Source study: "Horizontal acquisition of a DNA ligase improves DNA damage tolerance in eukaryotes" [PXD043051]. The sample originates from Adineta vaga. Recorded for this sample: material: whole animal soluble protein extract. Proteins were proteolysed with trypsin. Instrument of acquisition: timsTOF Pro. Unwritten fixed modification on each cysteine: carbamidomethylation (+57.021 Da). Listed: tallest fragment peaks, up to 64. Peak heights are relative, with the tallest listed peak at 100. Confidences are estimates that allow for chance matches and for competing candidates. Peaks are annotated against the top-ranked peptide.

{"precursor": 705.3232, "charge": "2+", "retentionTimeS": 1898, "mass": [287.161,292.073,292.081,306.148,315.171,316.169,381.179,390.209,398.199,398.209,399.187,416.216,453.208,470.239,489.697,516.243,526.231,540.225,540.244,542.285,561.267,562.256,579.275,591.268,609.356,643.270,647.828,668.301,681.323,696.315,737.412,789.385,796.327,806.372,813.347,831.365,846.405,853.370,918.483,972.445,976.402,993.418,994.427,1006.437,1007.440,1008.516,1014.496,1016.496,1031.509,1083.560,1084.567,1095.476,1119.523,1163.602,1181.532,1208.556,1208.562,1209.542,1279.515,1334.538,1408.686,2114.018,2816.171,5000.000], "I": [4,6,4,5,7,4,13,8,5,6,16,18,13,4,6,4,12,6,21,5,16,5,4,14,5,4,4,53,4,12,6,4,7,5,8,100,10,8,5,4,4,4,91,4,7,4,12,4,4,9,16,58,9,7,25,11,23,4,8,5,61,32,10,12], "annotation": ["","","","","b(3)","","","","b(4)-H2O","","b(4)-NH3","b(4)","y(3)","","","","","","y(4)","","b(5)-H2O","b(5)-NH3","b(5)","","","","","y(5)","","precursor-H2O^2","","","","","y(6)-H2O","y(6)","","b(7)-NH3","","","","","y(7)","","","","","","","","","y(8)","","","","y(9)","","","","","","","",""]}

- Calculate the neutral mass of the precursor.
  The expression (m/z − 1.00728) × 2 evaluates to 1408.632 Da.

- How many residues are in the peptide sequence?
  The peptide has 11 residues.

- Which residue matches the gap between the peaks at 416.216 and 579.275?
  With a residue mass of 163.063, tyrosine (Y) matches the gap of 163.059.

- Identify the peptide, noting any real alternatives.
  #1 SNITYYQSYDR 99%